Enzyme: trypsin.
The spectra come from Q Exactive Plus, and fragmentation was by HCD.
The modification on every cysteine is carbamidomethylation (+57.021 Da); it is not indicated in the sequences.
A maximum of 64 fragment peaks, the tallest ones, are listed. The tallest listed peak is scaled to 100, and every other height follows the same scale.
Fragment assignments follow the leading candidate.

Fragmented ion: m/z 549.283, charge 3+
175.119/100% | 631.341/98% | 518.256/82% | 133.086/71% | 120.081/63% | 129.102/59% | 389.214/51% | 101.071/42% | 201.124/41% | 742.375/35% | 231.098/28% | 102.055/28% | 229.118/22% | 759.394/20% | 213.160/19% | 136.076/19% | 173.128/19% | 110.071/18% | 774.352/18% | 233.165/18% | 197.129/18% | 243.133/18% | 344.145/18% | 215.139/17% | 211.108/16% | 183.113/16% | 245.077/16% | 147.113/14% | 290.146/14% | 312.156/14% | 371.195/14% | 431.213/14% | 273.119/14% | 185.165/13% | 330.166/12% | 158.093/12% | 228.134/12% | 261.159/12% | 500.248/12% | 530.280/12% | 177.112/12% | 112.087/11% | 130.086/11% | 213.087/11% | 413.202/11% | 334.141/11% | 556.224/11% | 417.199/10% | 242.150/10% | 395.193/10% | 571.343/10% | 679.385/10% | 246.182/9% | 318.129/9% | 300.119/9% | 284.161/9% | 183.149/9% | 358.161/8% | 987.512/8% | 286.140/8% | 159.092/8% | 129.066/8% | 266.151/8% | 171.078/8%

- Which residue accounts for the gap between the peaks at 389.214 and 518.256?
  The step is 129.042; glutamate (E) has residue mass 129.043 and matches it.

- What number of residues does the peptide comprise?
  14 amino acid residues.

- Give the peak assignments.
  y1 = 175.119; y2 = 290.146; y3 = 389.214; y4 = 518.256; y5 = 631.341; y6 = 759.394; y8 = 987.512; b2 = 201.124; b4 = 431.213; b5 = 530.280; b7 = 774.352; y1-NH3 = 158.093; y2-NH3 = 273.119; y4-H2O = 500.248; y6-NH3 = 742.375; y6-H2O++ = 371.195; b2-H2O = 183.113; b3-H2O = 284.161; b4-H2O = 413.202; a2 = 173.128; int EV-H2O = 211.108; int TE-H2O = 213.087; int LE-CO = 215.139; int EV = 229.118; int TE = 231.098; int LQ = 242.150; int LE = 243.133; int ED = 245.077; int STE-H2O = 300.119; int TEV-H2O = 312.156; int STE = 318.129; int TEV = 330.166; int VED = 344.145; int EVE = 358.161; int STEV = 417.199; imm. Q = 101.071; imm. E = 102.055; imm. R-NH3 = 112.087

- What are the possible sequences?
  LSTEVEDLQLEVDR [near certain]

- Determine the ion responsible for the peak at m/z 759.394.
  m/z 759.394 corresponds to y6, i.e. the last 6 residues (QLEVDR), charge 1+.

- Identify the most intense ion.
  m/z 175.119 is assigned as y1, that is, the last residue (R), charge 1+.

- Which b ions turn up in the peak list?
  b2, b4, b5 and b7.

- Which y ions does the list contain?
  y1, y2, y3, y4, y5, y6 and y8.